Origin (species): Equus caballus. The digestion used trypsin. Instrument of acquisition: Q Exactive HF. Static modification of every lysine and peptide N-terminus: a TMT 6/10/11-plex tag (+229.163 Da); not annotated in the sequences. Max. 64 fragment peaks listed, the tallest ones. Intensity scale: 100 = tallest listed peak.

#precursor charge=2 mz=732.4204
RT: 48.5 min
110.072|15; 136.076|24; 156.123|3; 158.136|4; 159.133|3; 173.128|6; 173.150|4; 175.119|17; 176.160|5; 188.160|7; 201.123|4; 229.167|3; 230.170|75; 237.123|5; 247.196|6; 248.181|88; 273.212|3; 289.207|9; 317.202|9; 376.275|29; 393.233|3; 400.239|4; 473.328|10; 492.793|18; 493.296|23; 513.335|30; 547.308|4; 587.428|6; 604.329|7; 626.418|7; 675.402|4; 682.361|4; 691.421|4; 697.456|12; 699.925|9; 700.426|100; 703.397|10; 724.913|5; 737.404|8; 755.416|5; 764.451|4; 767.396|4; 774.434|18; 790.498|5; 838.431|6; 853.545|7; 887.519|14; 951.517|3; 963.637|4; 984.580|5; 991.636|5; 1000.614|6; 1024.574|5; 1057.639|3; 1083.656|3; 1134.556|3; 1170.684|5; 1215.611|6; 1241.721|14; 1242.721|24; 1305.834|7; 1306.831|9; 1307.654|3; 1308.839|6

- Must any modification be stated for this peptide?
  Yes, it bears oxidation on M2.

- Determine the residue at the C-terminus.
  K (lysine).

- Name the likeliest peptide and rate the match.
  SM[+15.9949]FGVAIHK
Confidence in the match: 0.99

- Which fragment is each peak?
  immonium H 110.072
whole tag 230.170
a1 289.207
b1 317.202
y1 376.275
b2-CH4SO 400.239
y2 513.335
b3-CH4SO 547.308
b4-CH4SO 604.329
y3 626.418
y4 697.456
parent-CH4SO++ 700.426
b5-CH4SO 703.397
b5 767.396
b6-CH4SO 774.434
b6 838.431
y6 853.545
b7-CH4SO 887.519
b7 951.517
y7 1000.614
b8-CH4SO 1024.574
y8-CH4SO 1083.656